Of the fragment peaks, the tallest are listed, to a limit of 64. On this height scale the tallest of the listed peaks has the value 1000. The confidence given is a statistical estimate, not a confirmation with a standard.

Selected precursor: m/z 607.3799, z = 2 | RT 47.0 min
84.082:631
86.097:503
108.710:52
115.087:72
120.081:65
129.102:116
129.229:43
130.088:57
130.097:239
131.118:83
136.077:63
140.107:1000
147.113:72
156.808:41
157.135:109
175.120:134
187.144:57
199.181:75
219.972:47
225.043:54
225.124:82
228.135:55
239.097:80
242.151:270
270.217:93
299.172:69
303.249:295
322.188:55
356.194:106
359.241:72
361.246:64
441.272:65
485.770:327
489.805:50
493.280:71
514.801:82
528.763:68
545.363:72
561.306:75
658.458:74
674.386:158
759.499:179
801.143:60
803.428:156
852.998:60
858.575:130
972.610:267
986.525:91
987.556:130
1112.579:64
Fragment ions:
147.113	y1 +K
361.246	y3 +TI
545.363	y4 +K[+56.0262]
658.458	y5 +L
759.499	y6 +T
858.575	y7 +V
972.610	y8 +N
242.151	b2 +GK[+56.0262]
356.194	b3 +N
129.102	y1-H2O
130.088	y1-NH3
225.124	b2-NH3
84.082	imm(K-NH3)
86.097	imm(L/I)
Putative peptide: GK[+56.0262]NVTLK[+56.0262]TIK, fairly confident, 90%
Molecular formula: C55H100N14O16; Calculated mass: 1212.7442 Da; Mass error: +0.9 ppm; Cleavages seen: 7 of 9; Stretches of unproven order: G1-K2, T8-I9

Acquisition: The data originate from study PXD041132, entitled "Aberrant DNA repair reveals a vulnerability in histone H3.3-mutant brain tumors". The analysed material came from Homo sapiens. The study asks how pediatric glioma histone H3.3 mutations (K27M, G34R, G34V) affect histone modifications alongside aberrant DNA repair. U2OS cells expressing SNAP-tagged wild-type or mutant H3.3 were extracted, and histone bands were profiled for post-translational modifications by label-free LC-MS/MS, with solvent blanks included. Sample details: run type: blank. Digestion enzyme: trypsin. The spectra come from Q Exactive HF, and fragmentation was by HCD.